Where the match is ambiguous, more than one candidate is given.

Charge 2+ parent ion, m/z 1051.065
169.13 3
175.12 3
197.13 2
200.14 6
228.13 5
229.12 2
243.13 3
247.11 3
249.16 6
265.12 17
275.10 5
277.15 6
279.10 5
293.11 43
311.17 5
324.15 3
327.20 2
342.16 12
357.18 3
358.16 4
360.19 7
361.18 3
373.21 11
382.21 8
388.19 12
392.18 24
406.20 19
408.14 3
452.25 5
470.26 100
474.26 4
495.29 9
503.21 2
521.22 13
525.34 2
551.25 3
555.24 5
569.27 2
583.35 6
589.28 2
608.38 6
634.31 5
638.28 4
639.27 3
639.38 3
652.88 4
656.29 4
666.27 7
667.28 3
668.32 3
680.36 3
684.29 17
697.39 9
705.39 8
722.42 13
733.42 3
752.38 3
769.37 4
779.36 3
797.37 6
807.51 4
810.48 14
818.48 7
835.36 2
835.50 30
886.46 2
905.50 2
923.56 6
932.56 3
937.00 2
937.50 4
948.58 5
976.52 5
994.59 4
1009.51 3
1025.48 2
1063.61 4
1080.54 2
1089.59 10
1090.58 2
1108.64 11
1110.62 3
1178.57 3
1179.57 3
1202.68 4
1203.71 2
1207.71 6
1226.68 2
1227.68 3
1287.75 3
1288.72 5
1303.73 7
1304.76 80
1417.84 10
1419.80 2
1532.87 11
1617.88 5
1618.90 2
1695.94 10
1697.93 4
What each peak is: {"y3+ +PEK": 373.21, "y4+ +P": 470.26, "y5+ +I": 583.35, "y6+ +N": 697.39, "y7+ +L": 810.48, "y8+ +I": 923.56, "y9+ +A": 994.59, "y10+ +N": 1108.64, "y11+ +V": 1207.71, "y12+ +P": 1304.76, "y12++": 652.88, "y13+ +L": 1417.84, "y14+ +D": 1532.87, "y15+ +Y": 1695.94, "b2+ +EY": 293.11, "b3+ +I": 406.20, "b5+ +YD": 684.29, "b6+ +L": 797.37, "b10+": 1178.57, "y4-H2O+": 452.25, "y6-NH3+": 680.36, "b2-H2O+": 275.10, "b3-H2O+": 388.19, "b4-H2O+": 551.25, "b6-H2O+": 779.36, "a2+": 265.12, "a5+": 656.29, "a6+": 769.37, "PV-CO internal": 169.13, "PV internal": 197.13, "LN-CO internal": 200.14, "LN internal": 228.13, "DL internal": 229.12, "YI-CO internal": 249.16, "YI internal": 277.15, "YD internal": 279.10, "PVN internal": 311.17, "PPE internal": 324.15, "PVNA internal": 382.21, "IYD internal": 392.18, "PVNAI internal": 495.29, "YIYD internal": 555.24, "PVNAIL internal": 608.38, "b10+ isotope": 1179.57}
Proposed peptide: EYIYDLPVNAILNIPPEK
Confidence: 0.99
Calculated monoisotopic mass: 2100.1143 Da
Source protein: DNA-directed RNA polymerase subunit beta' (rpoC, O67763)

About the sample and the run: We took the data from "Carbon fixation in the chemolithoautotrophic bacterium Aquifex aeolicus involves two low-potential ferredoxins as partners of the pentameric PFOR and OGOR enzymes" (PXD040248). The sample comes from Aquifex aeolicus. Cleaved with trypsin. Setup: Q Exactive, HCD.